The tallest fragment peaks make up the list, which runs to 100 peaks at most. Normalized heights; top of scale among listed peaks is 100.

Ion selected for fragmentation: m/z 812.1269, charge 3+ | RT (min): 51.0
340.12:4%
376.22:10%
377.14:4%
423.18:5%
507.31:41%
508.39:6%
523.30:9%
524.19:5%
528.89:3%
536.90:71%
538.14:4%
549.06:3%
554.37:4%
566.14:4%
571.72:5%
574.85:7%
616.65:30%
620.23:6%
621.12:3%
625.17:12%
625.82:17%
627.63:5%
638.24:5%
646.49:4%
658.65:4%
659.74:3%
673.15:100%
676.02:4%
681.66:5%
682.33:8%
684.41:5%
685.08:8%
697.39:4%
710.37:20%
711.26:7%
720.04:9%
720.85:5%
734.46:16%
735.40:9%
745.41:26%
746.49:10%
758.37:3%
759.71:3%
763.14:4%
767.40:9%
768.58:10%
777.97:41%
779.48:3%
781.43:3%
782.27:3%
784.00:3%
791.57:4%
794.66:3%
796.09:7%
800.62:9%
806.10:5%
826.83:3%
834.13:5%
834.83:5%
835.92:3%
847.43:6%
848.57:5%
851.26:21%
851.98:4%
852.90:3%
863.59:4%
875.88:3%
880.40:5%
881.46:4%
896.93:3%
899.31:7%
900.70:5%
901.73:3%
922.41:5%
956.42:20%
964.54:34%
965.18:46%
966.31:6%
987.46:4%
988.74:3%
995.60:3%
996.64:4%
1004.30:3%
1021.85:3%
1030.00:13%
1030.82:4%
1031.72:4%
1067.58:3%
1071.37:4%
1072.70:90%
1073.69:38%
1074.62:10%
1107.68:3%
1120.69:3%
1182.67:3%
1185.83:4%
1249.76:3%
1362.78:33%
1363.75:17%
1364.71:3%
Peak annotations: y1 at 376.22, y2 at 507.31, y4 at 734.46, y7 at 1072.70, y7 2+ at 536.90, b4 at 710.37, b8 2+ at 574.85, b9 at 1249.76, b9 2+ at 625.82, b10 at 1362.78, b13 2+ at 851.26, b15 2+ at 964.54, b10-H2O 2+ at 673.15, b10 2+ or a4 at 682.33, b16 2+ or y16 2+ at 1030.00, y2 13C at 508.39, b4 13C at 711.26, y4 13C at 735.40, y7 13C at 1073.69, b10 13C at 1363.75
Call: [TMT6plex]-M[Oxidation]SFVVPNQTLPQLNIMK[TMT6plex]
Confidence: almost certain
Formula: C104[13C]8H186N24[15N]2O29S2; Intensity explained: 52%; Cleavages seen: 7 of 16; Organism: Homo sapiens

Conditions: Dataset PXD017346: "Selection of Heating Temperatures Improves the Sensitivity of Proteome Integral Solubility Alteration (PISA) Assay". The sample was obtained from Homo sapiens. Experimental condition: material: cell line lysate. Proteins were subjected to digestion with trypsin. Fragmentation by CID; spectra measured on Orbitrap Fusion. Low-resolution MS/MS; allow 0.5 m/z on fragment masses.